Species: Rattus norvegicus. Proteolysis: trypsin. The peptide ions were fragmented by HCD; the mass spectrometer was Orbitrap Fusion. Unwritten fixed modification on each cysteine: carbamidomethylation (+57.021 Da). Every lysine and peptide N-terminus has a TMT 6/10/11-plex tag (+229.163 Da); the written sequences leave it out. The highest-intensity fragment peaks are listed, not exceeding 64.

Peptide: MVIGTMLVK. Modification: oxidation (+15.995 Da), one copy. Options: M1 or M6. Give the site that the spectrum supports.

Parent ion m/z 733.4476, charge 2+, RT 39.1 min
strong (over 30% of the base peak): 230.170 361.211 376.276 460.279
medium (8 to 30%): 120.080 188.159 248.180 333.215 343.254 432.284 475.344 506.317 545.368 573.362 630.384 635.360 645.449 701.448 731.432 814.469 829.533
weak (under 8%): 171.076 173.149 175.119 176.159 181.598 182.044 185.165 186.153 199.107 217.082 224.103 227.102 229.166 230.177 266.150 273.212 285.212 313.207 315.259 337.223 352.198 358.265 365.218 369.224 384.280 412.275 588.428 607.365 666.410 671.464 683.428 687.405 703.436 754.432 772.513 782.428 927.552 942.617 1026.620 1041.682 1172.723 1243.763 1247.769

The site is M6, and the peptide is written MVIGTM(ox)LVK. For b1 at 361.211, b2 at 460.279 and b3 at 573.362, M6 gives a match and placement on M1 gives none.

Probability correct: 99%
Peaks accounted for: {"intact tag": 230.170, "a1": 333.215, "y1-H2O": 358.265, "b1": 361.211, "y1": 376.276, "a2": 432.284, "b2": 460.279, "y2": 475.344, "a3": 545.368, "b3": 573.362, "y3": 588.428, "b4": 630.384, "y4-CH4SO": 671.464, "prec-CH4SO++": 701.448, "a5": 703.436, "b5": 731.432, "y5-CH4SO": 772.513, "b6-CH4SO": 814.469, "y6-CH4SO": 829.533, "b7-CH4SO": 927.552, "y7-CH4SO": 942.617, "b8-CH4SO": 1026.620, "y8-CH4SO": 1041.682}